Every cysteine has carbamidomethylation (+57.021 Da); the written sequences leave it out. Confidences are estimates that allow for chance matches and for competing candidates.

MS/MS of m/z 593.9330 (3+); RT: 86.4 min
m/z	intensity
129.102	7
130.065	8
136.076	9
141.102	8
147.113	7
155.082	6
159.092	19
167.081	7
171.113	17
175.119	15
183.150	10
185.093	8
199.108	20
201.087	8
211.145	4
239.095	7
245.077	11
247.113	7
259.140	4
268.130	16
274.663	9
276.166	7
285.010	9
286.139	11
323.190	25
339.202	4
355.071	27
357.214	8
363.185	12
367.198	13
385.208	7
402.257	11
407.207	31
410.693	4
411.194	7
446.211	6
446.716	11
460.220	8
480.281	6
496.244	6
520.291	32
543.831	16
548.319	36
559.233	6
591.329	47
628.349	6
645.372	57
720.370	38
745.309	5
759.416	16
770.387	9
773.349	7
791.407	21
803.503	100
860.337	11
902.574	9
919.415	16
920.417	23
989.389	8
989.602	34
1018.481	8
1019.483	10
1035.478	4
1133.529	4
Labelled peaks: 591.329 (y5); 720.370 (y6); 520.291 (y4); 407.207 (y3); 791.407 (y7); 159.092 (Imm-W); 175.119 (y1); 860.337 (b8); 989.389 (b9); 276.166 (y2); 385.208 (internal AEAI); 129.102 (a2); 559.233 (b6); 745.309 (b7); 259.140 (y2-NH3); 1035.478 (y9)
Candidate: VGSDEAWDEAEAIMTR
Assignment confidence: 99%
Other candidates: nothing close
Modifications: none
Chemical formula: C74H114N20O29S
Monoisotopic mass: 1778.7781 Da
Mass error: -0.5 ppm
Source protein: Threonine--tRNA ligase (thrS, A0ABX6EMX5)
Protein positions: 433-448
Order not fixed by the main ion series: V1-A6

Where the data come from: The sample was prepared from Methylocystis hydrogenophila. The study tests whether the type IIa methanotroph Methylocystis sp. strain SC2 can use hydrogen together with methane to raise biomass and protein yield. Cultures were grown at different CH4/O2 ratios with or without added H2, and their proteomes were compared by label-free proteomics. The sample: strain: SC2; material: cells. Digestion: trypsin. The peptides were measured on Q Exactive.